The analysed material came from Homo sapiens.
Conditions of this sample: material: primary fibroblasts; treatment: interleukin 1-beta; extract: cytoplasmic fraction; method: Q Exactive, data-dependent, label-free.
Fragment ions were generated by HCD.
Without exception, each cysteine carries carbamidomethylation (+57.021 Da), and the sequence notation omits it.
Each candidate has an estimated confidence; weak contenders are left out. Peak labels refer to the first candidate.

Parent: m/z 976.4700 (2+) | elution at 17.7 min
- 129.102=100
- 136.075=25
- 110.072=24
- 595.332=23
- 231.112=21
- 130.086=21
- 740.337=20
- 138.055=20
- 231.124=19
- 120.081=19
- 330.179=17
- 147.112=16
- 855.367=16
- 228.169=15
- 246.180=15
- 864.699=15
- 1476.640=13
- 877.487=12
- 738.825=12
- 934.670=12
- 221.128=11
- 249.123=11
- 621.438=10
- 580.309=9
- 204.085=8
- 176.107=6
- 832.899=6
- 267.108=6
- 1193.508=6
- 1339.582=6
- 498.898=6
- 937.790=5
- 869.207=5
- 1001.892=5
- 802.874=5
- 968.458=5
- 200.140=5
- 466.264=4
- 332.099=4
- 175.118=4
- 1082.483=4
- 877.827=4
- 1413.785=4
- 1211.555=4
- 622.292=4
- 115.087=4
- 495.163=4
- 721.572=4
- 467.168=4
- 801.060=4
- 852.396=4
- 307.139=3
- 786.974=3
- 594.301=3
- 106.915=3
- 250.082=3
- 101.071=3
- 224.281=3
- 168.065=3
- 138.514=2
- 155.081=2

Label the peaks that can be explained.
147.11 = y1 +K | 246.18 = y2 +V | 466.26 = y4 +GY | 580.31 = y6 +GG | 740.34 = y7 +C | 855.37 = y8 +D | 968.46 = y9 +I | 1082.48 = y10 +N | 1339.58 = y12 +EQ | 1476.64 = y13 +H | 738.83 = y13^2 | 802.87 = y14^2 +K | 852.40 = y15^2 +V | 249.12 = b2 +FT | 129.10 = y1-H2O | 130.09 = y1-NH3 | 228.17 = y2-H2O | 1193.51 = y11-NH3 | 231.11 = b2-H2O | 330.18 = b3-H2O | 595.33 = b5-H2O | 221.13 = a2 | 267.11 = internal-HE | 332.10 = internal-CGGG | 101.07 = immonium Q | 110.07 = immonium H | 120.08 = immonium F | 136.08 = immonium Y

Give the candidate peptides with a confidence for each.
FTVKHEQNIDCGGGYVK
Match confidence: almost certain, 99%

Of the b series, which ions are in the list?
b2.

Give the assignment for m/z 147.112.
What appears at m/z 147.112 is y1, namely the last residue (K), charge 1+.

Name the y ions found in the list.
y1, y2, y4, y6, y7, y8, y9, y10, y12, y13, y14 and y15.